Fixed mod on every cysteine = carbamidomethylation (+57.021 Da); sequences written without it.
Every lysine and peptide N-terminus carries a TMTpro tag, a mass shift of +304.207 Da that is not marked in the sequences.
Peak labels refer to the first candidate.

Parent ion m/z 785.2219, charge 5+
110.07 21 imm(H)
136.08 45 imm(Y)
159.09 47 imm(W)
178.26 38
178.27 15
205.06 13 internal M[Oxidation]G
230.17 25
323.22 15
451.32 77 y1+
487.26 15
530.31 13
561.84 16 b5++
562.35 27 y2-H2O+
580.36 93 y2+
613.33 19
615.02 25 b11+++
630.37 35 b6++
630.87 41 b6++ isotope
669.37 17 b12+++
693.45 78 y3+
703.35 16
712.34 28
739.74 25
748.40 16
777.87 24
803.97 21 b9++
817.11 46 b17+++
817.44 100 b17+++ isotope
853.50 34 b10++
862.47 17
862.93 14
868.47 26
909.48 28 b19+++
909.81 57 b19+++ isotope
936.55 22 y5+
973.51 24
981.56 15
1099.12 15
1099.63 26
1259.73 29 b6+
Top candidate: GKQEAHFSLVHYAGTVDYNIM[Oxidation]GWLEK, 90%
Molecular formula: C161[13C]21H276N38[15N]6O49S; Error: +0.7 ppm; Share of listed intensity explained: 69%; Protein match: Myosin-6 (Myh6, Q02566); Protein's organism: Mus musculus; Measured neutral mass: 3921.073 Da

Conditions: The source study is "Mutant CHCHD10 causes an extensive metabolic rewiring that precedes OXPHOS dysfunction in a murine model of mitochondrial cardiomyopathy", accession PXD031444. The origin of the sample is Mus musculus. Experimental condition: material: heart. Digestion enzyme: trypsin. Note that the data were acquired on Orbitrap Fusion Lumos with HCD fragmentation.